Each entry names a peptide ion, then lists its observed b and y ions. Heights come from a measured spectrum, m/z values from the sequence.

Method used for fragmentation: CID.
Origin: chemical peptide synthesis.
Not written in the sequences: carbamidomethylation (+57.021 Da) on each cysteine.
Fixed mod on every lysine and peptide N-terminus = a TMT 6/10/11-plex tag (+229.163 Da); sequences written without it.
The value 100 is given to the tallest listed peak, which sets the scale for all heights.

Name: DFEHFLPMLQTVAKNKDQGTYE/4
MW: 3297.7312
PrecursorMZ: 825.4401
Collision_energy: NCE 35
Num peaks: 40
345.20 3 b1
379.69 26 b4^2
453.22 20 b5^2
492.27 1 b2
509.76 22 b6^2
558.29 2 b7^2
597.25 2 y5
621.31 11 b3
623.81 4 b8^2
680.35 4 b9^2
706.06 5 b14^3
712.28 2 y6
728.73 1 y15^3
744.38 6 b10^2
758.37 10 b4
761.08 18 y16^3
770.92 4 y9^2
794.91 3 b11^2
798.77 6 y17^3
806.44 9 y10^2
844.44 1 b12^2
855.97 8 y11^2
863.16 3 b16^3
879.96 2 b13^2
893.48 2 y19^3
901.50 8 b17^3
905.44 6 b5
906.50 15 y12^2
944.19 3 b18^3
963.20 4 b19^3
970.53 16 y13^2
985.52 2 y21^3
1018.52 20 b6
1027.07 10 y14^2
1051.23 1 b21^3
1092.59 4 y15^2
1141.12 100 y16^2
1183.58 2 y8
1197.66 9 y17^2
1271.19 3 y18^2

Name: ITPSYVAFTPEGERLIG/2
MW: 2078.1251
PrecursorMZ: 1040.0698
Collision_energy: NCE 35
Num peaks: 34
343.25 27 b1
444.30 42 b2
458.31 13 y4
541.35 2 b3
559.80 2 y10^2
587.35 2 y5
628.39 10 b4
644.37 47 y6
726.38 2 y13^2
769.90 3 y14^2
773.42 12 y7
791.45 34 b5
818.42 4 y15^2
868.95 10 y16^2
870.47 58 y8
889.47 41 b14^2
890.52 37 b6
946.01 31 b15^2
961.56 40 b7
971.52 30 y9
1002.55 59 b16^2
1108.62 37 b8
1118.58 28 y10
1189.62 53 y11
1209.67 44 b9
1288.69 27 y12
1306.72 1 b10
1435.77 28 b11
1451.75 10 y13
1492.79 2 b12
1538.78 8 y14
1621.83 9 b13
1635.84 100 y15
1736.89 55 y16

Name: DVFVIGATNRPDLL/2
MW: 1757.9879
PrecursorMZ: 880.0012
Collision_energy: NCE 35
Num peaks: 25
345.20 43 b1
444.27 32 b2
457.27 4 y4
584.84 2 y11^2
591.33 71 b3
613.37 4 y5
651.87 20 b10^2
690.40 88 b4
700.40 3 b11^2
727.41 7 y6
757.91 100 b12^2
803.49 43 b5
814.45 17 b13^2
828.46 10 y7
860.51 11 b6
899.49 10 y8
931.55 17 b7
956.52 70 y9
1032.59 6 b8
1069.60 58 y10
1146.64 5 b9
1168.67 30 y11
1302.74 3 b10
1315.74 38 y12
1414.81 23 y13

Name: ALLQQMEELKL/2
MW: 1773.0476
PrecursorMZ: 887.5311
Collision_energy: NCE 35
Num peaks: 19
301.21 23 b1
414.29 43 b2
489.36 29 y2
527.38 41 b3
602.44 31 y3
655.43 37 b4
731.49 26 y4
783.49 37 b5
821.98 100 b10^2
860.53 67 y5
914.53 16 b6
991.57 41 y6
1043.58 27 b7
1119.63 28 y7
1172.62 37 b8
1247.69 37 y8
1285.70 26 b9
1360.77 31 y9
1473.85 19 y10

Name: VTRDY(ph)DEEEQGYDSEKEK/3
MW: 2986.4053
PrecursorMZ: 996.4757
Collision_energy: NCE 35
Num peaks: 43
329.24 1 b1
376.28 7 y1
430.29 2 b2
431.79 6 y3^2
472.73 2 b5^2
505.32 3 y2
530.24 2 b6^2
539.83 43 y5^2
586.39 3 b3
597.34 3 y6^2
659.28 5 b8^2
678.87 4 y7^2
701.41 11 b4
707.38 11 y8^2
723.80 3 b9^2
771.41 4 y9^2
787.83 7 b10^2
816.34 3 b11^2
835.94 13 y10^2
862.58 5 y3
897.87 4 b12^2
900.46 6 y11^2
944.44 15 b5
955.39 38 b13^2
964.98 100 y12^2
1022.49 3 y13^2
1059.47 26 b6
1063.43 2 b15^2
1078.65 12 y5
1144.01 14 y14^2
1188.51 5 b7
1193.68 7 y6
1201.52 6 y15^2
1242.05 2 b16^2
1306.58 9 b17^2
1317.56 4 b8
1330.09 5 y17^2
1356.74 3 y7
1413.76 2 y8
1446.60 5 b9
1541.82 1 y9
1574.66 1 b10
1909.77 7 b13

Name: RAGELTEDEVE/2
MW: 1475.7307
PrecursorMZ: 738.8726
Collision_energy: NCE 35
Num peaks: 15
386.27 2 b1
429.26 2 b6^2
493.78 10 b7^2
514.33 1 b3
551.29 100 b8^2
615.81 80 b9^2
643.37 5 b4
665.35 30 b10^2
721.29 1 y6
756.46 2 b5
857.50 1 b6
986.55 3 b7
1101.57 3 b8
1230.62 7 b9
1329.68 1 b10

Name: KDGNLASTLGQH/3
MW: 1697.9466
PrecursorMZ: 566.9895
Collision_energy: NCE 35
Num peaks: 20
341.16 2 y3
351.73 12 b2^2
380.24 1 b3^2
437.26 4 b4^2
454.24 2 y4
493.81 7 b5^2
529.32 8 b6^2
555.29 16 y5
572.84 3 b7^2
587.43 1 b1
623.36 20 b8^2
642.32 3 y6
679.91 21 b9^2
702.46 6 b2
708.42 31 b10^2
713.36 2 y7
759.48 2 b3
772.45 100 b11^2
997.51 2 y10
1057.64 1 b6